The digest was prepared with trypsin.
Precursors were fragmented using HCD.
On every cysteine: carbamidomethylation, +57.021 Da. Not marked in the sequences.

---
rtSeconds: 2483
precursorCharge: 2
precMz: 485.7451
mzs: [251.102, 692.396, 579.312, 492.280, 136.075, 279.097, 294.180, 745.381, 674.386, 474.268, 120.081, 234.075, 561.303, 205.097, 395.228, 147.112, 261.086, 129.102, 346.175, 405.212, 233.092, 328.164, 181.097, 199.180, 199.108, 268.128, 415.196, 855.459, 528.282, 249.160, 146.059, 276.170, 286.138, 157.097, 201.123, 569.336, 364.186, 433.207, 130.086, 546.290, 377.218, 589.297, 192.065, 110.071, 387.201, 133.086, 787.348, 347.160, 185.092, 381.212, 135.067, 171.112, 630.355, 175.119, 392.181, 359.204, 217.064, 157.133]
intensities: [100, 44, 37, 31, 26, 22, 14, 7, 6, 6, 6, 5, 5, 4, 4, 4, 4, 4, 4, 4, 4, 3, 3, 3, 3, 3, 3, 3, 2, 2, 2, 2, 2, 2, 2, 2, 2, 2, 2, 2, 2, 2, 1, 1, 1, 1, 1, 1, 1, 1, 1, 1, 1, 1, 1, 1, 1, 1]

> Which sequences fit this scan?
1) N[Deamidated]YLSPTFK - firm, 99%

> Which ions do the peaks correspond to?
120.081 [imm(F)], 129.102 [y1-18], 130.086 [y1-17], 136.075 [imm(Y)], 147.112 [y1], 157.097 [internal SP-28], 171.112 [internal PT-28], 181.097 [internal PT-18], 185.092 [internal SP], 199.108 [internal PT], 201.123 [internal LS], 251.102 [a2], 261.086 [b2-18], 268.128 [internal SPT-18], 276.170 [y2-18], 279.097 [b2], 286.138 [internal SPT], 294.180 [y2], 328.164 [internal PTF-18], 346.175 [internal PTF], 364.186 [a3], 377.218 [y3-18], 392.181 [b3], 395.228 [y3], 433.207 [internal SPTF], 474.268 [y4-18], 492.280 [y4], 561.303 [y5-18], 579.312 [y5], 674.386 [y6-18], 692.396 [y6], 855.459 [y7]

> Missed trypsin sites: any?
There are none.

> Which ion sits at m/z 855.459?
Ion y7 is the peak at m/z 855.459: the last 7 residues (YLSPTFK), charge 1+.

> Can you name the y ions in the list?
y1, y2, y3, y4, y5, y6 and y7.

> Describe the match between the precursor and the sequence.
The expected m/z is 485.7477, making the error -5.3 ppm.